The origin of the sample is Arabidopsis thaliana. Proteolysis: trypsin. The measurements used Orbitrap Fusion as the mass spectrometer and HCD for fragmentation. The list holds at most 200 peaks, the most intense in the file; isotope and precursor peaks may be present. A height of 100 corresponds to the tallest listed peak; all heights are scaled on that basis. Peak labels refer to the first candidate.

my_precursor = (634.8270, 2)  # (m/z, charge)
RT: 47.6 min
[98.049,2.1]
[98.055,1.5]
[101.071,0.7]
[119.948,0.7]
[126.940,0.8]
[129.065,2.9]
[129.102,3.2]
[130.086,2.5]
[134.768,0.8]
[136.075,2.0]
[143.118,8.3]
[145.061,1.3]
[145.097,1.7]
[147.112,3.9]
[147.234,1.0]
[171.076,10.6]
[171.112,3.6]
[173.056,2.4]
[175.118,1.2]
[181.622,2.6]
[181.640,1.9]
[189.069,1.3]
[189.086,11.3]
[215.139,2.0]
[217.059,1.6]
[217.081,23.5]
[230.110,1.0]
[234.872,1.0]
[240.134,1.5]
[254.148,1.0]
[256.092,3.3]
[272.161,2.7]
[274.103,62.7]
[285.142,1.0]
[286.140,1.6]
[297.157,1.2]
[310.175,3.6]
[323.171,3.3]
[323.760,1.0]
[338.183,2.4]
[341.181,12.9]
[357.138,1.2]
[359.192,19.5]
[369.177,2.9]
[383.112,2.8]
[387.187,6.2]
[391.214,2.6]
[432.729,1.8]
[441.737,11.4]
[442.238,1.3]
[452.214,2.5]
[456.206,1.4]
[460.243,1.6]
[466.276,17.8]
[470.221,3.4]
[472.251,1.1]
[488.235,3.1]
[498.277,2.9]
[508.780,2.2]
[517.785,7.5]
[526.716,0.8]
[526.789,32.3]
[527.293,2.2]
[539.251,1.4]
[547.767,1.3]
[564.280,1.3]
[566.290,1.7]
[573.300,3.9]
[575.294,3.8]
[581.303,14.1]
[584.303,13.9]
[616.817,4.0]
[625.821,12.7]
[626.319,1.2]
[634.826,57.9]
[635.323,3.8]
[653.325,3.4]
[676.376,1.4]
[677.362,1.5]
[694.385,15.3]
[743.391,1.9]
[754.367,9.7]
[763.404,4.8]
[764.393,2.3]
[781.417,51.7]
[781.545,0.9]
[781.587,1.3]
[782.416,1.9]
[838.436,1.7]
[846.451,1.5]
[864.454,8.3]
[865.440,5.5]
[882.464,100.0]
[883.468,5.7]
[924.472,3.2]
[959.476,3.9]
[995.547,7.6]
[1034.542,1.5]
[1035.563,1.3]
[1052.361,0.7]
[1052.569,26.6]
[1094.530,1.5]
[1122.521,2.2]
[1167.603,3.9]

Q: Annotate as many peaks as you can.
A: y(1)-H2O at 129.102; y(1)-NH3 at 130.086; imm Y at 136.075; internal GL-CO at 143.118; internal DG-CO at 145.061; y(1) at 147.112; internal GL at 171.112; internal DG at 173.056; a(2) at 189.086; internal LT at 215.139; b(2) at 217.081; internal GLT-H2O at 254.148; b(3)-H2O at 256.092; internal GLT at 272.161; b(3) at 274.103; internal DGL at 286.140; y(2) at 310.175; a(4) at 359.192; b(4)-H2O at 369.177; b(4) at 387.187; y(6)++ at 391.214; y(7)-H2O++ at 432.729; y(7)++ at 441.737; y(7)++ 13C at 442.238; y(3) at 466.276; b(5)-H2O at 470.221; internal SLDR at 472.251; b(5) at 488.235; y(8)++ at 498.277; y(9)-H2O++ at 517.785; y(9)++ at 526.789; y(9)++ 13C at 527.293; y(4)-NH3 at 564.280; y(10)-H2O++ at 575.294; y(4) at 581.303; y(10)++ at 584.303; precursor-H2O++ at 625.821; precursor-H2O++ 13C at 626.319; precursor++ at 634.826; precursor++ 13C at 635.323; y(5)-H2O at 676.376; y(5)-NH3 at 677.362; y(5) at 694.385; y(6)-H2O at 763.404; y(6)-NH3 at 764.393; y(6) at 781.417; y(6) 13C at 782.416; y(7)-H2O at 864.454; y(7)-NH3 at 865.440; y(7) at 882.464; y(7) 13C at 883.468; b(9) at 959.476; y(8) at 995.547; y(9) at 1052.569; y(10) at 1167.603

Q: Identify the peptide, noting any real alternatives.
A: TDGLTSLDRYK
Certainty: 99%

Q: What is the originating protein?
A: Ribulose bisphosphate carboxylase large chain (rbcL, O03042), residues 71 to 81 (other genes whose proteins hold it: 1).

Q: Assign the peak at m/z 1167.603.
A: The signal at m/z 1167.603 is annotated y(10): the last 10 residues (DGLTSLDRYK), charge 1+.

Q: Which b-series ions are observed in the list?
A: b2, b3, b4, b5 and b9.

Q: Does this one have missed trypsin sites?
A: The number of missed sites is 1: after R9.